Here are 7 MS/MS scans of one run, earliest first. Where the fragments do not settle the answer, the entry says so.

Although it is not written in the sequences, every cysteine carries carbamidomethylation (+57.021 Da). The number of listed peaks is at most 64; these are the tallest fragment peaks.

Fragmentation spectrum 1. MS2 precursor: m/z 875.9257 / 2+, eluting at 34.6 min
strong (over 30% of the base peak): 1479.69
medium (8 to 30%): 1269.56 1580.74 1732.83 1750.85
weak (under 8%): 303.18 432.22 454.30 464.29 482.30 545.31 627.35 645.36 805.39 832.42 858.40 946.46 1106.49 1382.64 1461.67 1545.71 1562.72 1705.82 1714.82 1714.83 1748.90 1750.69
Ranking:
1. GLTPIYCNGETLEQR, probability 0.99
Matched peaks:
y2+ +QR: 303.18
y3+ +E: 432.22
y4+ +L: 545.31
y7+ +GET: 832.42
y8+ +N: 946.46
y9+ +C: 1106.49
y10+ +Y: 1269.56
y11+ +I: 1382.64
y12+ +P: 1479.69
y13+ +T: 1580.74
b5+: 482.30
b6+ +Y: 645.36
b7+ +C: 805.39
y12-H2O+: 1461.67
y13-H2O+: 1562.72
b5-H2O+: 464.29
b6-H2O+: 627.35
a5+: 454.30
precursor+: 1750.85

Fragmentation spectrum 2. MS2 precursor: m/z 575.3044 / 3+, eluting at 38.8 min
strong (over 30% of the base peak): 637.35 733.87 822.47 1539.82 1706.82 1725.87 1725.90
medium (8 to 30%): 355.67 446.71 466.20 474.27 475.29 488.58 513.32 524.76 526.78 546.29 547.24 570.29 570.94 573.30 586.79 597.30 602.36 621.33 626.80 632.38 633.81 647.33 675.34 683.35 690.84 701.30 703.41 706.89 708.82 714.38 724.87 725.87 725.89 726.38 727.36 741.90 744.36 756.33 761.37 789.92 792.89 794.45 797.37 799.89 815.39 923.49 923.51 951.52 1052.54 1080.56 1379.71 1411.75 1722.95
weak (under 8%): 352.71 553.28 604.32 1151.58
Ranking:
1. SPGAFLVEGYTAEVKR, probability 0.99
Matched peaks:
y5+: 602.36
y6+ +T: 703.41
y8+ +GY: 923.49
y9+ +E: 1052.54
y9++: 526.78
y12+ +FLV: 1411.75
y13++ +A: 741.90
y14+ +G: 1539.82
y15+++ +P: 546.29
b6+: 573.30
y4-H2O+: 513.32

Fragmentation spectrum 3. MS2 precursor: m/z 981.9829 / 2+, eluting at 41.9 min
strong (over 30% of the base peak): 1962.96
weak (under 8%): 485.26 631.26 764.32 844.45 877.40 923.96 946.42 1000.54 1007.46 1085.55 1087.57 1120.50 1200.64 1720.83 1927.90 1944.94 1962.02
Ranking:
1. EIELEDKVENMGAQMVK, probability 0.90
Matched peaks:
y9+: 1007.46
y15+: 1720.83
b4+: 485.26
b9+: 1085.55
precursor+: 1962.96

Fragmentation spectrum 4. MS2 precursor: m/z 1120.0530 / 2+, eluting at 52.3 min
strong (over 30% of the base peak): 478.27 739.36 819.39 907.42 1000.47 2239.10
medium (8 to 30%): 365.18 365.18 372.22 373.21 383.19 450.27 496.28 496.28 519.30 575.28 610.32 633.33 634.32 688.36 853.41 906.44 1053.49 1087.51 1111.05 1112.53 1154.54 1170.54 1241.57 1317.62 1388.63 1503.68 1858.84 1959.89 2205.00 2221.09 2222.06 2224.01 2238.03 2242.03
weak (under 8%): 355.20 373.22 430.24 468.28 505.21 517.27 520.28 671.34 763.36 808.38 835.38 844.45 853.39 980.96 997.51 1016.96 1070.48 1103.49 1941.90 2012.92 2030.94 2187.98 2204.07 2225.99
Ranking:
1. FENALIGVINSDGTSGFSPASR, probability 0.45
2. FENALIGVLNSDGTSGFSPASR, probability 0.45
The I/L forms fit the peaks equally well.
Matched peaks (best match):
y4+: 430.24
y5+ +S: 517.27
y8+ +SGF: 808.38
b5+: 575.28
b6+ +I: 688.36
b8+ +GV: 844.45
b6-NH3+: 671.34
precursor-H2O++: 1111.05
precursor+: 2239.10

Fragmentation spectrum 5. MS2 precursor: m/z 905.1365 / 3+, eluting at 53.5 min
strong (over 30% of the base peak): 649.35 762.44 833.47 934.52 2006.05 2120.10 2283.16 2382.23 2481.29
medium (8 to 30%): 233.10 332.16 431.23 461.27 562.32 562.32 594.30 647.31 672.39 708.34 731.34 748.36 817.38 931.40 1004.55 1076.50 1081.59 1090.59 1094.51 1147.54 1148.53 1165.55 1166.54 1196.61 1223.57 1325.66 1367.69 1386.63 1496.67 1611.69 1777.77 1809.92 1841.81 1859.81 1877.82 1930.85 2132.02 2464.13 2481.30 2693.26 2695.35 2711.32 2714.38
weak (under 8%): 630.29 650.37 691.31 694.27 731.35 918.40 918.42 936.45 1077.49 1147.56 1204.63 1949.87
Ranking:
1. TMVVYNPDITNYIVRFDPNWKK, probability 0.90
Matched peaks:
y5+: 672.39
y8+ +RFD: 1090.59
y16+: 2006.05
y17+ +N: 2120.10
y18+ +Y: 2283.16
y19+ +V: 2382.23
y20+ +V: 2481.29
b2+ +TM: 233.10
b3+ +V: 332.16
b4+ +V: 431.23
b5+ +Y: 594.30
b6+ +N: 708.34
b6-NH3+: 691.31
Likely also present: FGTINNTSTGTAGYEDFTAISTNVTK, charge 3, m/z 904.10; its peaks: y4+ 461.27, y5+ 562.32, y6+ 649.35, b7+ 748.36, y7+ 762.44, y8+ 833.47, y9+ 934.52, b9+ 936.45, y10+ 1081.59, b11+ 1094.51, b12+ 1165.55, y11+ 1196.61, y12+ 1325.66, b18+ 1877.82

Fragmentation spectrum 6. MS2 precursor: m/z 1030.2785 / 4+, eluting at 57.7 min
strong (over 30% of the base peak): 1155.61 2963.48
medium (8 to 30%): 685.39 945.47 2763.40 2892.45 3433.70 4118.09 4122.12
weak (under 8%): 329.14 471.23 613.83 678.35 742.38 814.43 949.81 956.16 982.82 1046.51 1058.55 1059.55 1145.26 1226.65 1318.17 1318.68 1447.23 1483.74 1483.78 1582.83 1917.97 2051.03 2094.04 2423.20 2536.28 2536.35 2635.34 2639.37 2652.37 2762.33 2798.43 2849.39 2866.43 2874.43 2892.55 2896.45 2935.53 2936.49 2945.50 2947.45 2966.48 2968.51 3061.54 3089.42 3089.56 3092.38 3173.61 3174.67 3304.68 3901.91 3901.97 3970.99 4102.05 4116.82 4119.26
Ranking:
1. FSDNENLIIKFPDAEGNIKNYIVQEAPIMEPELQAK, probability 0.90
Matched peaks:
y6+: 685.39
y7+ +E: 814.43
y8+ +M: 945.47
y9+ +I: 1058.55
y10+ +P: 1155.61
y11+ +A: 1226.65
y11++: 613.83
y12++ +E: 678.35
y13+ +Q: 1483.74
y13++: 742.38
y14+ +V: 1582.83
y35+: 3970.99
b9+: 1046.51
b21+: 2423.20
b22+ +I: 2536.28
b23+ +V: 2635.34
b23++: 1318.17
b24+ +Q: 2763.40
b25+ +E: 2892.45
b26+ +A: 2963.48
b28+ +PI: 3173.61
b29+ +M: 3304.68
b30+ +E: 3433.70
b25-H2O+: 2874.43
b26-H2O+: 2945.50
precursor+: 4118.09
internal QEA: 329.14
internal PIME: 471.23
y9+ iso1: 1059.55
b23++ iso1: 1318.68

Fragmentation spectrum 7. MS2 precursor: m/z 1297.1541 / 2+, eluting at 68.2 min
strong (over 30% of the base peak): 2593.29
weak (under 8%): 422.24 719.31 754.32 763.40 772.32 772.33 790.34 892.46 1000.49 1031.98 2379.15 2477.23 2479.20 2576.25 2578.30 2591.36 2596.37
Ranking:
1. TLEGGCTAPIGAFAEIIENQVQFK, probability 0.90
Matched peaks:
y3+ +QFK: 422.24
y6+ +NQV: 763.40
y7+ +E: 892.46
y22+: 2379.15
b7+: 719.31
b8+ +A: 790.34
b10+ +PI: 1000.49
b8-H2O+: 772.33
precursor+: 2593.29

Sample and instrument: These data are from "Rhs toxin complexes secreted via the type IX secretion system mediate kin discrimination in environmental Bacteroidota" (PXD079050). Species of origin: Chryseobacterium nematophagum. The study asks how Rhs toxin complexes (RtnA, RtnB, RtnC) of Chryseobacterium nematophagum are secreted and whether secretion depends on the type IX secretion system. Culture supernatant proteins (secretomes) from wild type and a T9SS mutant were compared by label-free proteomics, three replicates each. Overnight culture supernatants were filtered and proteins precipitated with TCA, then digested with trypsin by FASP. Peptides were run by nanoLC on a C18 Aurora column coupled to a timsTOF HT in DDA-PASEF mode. Enzyme used for proteolysis: trypsin. Spectrometer: timsTOF HT.